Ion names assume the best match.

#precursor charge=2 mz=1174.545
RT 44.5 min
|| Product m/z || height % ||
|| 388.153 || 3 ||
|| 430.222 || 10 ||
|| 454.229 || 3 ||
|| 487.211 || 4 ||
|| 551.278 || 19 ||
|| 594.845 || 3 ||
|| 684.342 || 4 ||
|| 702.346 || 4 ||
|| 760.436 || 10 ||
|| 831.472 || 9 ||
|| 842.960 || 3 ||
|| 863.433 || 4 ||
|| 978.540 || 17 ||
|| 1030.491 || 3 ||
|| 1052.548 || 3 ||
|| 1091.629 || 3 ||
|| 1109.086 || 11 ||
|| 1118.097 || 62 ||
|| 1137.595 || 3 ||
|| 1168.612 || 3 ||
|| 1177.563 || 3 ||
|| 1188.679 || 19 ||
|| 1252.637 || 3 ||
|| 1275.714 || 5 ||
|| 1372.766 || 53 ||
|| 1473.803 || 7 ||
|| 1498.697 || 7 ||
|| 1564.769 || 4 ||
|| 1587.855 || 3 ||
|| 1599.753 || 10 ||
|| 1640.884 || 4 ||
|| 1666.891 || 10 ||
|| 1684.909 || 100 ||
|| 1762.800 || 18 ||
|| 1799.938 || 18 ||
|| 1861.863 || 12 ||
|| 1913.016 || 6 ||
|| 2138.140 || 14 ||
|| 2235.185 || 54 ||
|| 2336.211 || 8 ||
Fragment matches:
1762.800 → y15
1861.863 → y16
430.222 → y4
1599.753 → y14
1498.697 → y13
487.211 → b5
388.153 → b4
1177.563 → y10
1030.491 → y9
ID: SGDQVVYTSSFFGDELWPADK
ID confidence: 90%
Other possibilities: n/a
Formula: C107H150N24O36
Calculated monoisotopic mass: 2347.0645 Da
Matched intensity: 13%
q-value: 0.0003
Observed mass: 2347.075 Da
Residues the ladder does not order: S1-Q4, S9-F11, G13-W17, P18-K21

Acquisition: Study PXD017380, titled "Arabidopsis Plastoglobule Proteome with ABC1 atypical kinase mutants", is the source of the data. The analysed material came from Arabidopsis thaliana. The study asks how loss of ABC1 atypical kinases changes the protein composition of chloroplast plastoglobules and thylakoids in Arabidopsis. Wild type and null mutants abc1k1, abc1k3 and abc1k6 were grown on soil, and plastoglobule and thylakoid proteins were separated on two gels (biological replicates). Each lane was cut into gel slices and analysed by label-free LC-MS/MS. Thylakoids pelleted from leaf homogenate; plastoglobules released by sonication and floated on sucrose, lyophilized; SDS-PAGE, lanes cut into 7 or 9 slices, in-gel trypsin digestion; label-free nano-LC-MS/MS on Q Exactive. Proteins were cut into peptides with trypsin. Note that the instrument was Q Exactive.